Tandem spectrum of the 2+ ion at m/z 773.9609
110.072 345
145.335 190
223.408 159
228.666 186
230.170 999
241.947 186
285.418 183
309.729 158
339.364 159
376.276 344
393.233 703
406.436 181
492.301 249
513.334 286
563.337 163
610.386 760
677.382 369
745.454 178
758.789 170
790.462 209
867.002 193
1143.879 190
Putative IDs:
1) [+229.1629]-YVANIFPHK[+229.1629] [almost certain, 99%]
Modified residues: a TMT 6/10/11-plex tag on the N-terminus and a TMT 6/10/11-plex tag on K9; Chemical formula: C69[13C]8H117N15[15N]2O16; Precursor mass error: -0.1 ppm; Intensity explained: 67%; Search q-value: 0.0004; From protein: inorganic diphosphatase (PPA2, G1SPZ9)
Fragment annotation: 110.072 = H immonium, 230.170 = whole tag, 376.276 = y1, 393.233 = b1, 492.301 = b2, 513.334 = y2, 563.337 = b3, 610.386 = y3, 677.382 = b4, 790.462 = b5

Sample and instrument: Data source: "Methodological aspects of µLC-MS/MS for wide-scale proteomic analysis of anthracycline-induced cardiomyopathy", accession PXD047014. Organism of origin: Oryctolagus cuniculus. Recorded for this sample: strain: New Zealand White; material: left ventricular myocardium; tmt channels: daunorubicin-treated and saline control, 3 animals each. The digestion used trypsin. Fragmentation: HCD; instrument: Q Exactive.